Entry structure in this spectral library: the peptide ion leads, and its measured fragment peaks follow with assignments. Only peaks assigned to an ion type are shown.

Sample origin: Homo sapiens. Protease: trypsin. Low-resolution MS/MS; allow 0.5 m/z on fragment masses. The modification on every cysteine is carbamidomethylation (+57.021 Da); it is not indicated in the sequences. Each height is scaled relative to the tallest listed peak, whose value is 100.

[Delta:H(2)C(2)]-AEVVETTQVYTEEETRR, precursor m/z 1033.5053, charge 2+
326.04/5.2 = b3
425.18/5.6 = b4
432.38/7.1 = y3
544.32/4.4 = y4-NH3
554.39/12.3 = b5
561.45/4.8 = y4
655.37/5.7 = b6
672.42/6.1 = y5-H2O
690.51/13.3 = y5
706.43/6.3 = y11++
738.27/10.4 = b7-H2O
748.16/14.9 = y12-H2O++
756.84/54.2 = y12++ or b7
821.73/6.2 = y13++
903.53/10.5 = y7-NH3
920.71/100.0 = y7 or y15++
976.36/16.8 = y16-H2O++
983.40/30.5 = b9
984.93/35.9 = y16++
1024.58/15.1 = prec-H2O++
1066.62/23.0 = y8-NH3
1067.63/6.1 = y8-NH3 13C
1083.63/7.3 = y8
1182.71/8.2 = y9
1394.71/10.1 = y11-NH3
1495.78/9.8 = y12-NH3
1496.70/5.3 = y12-NH3 13C
1723.85/4.3 = y14-NH3
1873.92/5.6 = b16-H2O
1891.83/13.5 = b16
1892.96/8.8 = b16 13C
Estimated confidence: 0.90